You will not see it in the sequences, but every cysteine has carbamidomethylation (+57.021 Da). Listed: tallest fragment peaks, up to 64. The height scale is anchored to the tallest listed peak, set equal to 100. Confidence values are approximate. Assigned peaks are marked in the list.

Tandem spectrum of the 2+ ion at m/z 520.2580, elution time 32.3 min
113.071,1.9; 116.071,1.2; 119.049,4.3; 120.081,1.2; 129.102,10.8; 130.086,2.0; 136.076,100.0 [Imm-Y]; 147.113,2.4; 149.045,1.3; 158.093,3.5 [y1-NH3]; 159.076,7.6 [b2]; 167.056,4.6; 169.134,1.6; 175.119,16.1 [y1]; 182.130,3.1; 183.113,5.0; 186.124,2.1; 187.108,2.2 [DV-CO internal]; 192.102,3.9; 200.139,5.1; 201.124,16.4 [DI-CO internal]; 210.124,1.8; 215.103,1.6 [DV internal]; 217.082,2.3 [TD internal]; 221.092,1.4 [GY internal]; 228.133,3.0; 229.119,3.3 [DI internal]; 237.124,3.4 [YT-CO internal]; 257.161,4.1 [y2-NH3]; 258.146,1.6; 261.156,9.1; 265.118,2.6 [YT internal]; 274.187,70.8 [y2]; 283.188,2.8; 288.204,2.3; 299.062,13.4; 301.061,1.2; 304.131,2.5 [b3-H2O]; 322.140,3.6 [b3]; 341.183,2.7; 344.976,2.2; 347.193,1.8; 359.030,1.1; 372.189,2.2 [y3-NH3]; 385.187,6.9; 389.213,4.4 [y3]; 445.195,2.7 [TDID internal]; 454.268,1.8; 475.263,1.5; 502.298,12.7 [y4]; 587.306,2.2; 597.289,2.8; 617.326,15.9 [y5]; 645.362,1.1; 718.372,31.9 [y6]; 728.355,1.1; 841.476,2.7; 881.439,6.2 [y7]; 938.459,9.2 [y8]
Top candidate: TGYTDIDVR
Assignment confidence: 99%
Chemical formula: C44H70N12O17
Calculated mass: 1038.4982 Da
Error: +3.1 ppm
Backbone bonds with an ion: 8 of 8
Protein: M18 family aminopeptidase (TPE_1815, S6A8R5)
Location: 326-334
Observed mass: 1038.501 Da
Residues whose order the peaks leave open: none

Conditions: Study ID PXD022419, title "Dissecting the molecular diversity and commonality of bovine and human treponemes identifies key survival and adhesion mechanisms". Conditions of this sample: organism: Treponema pedis; material: cell pellet. Proteins were digested with trypsin. The mass spectrometer was Q Exactive.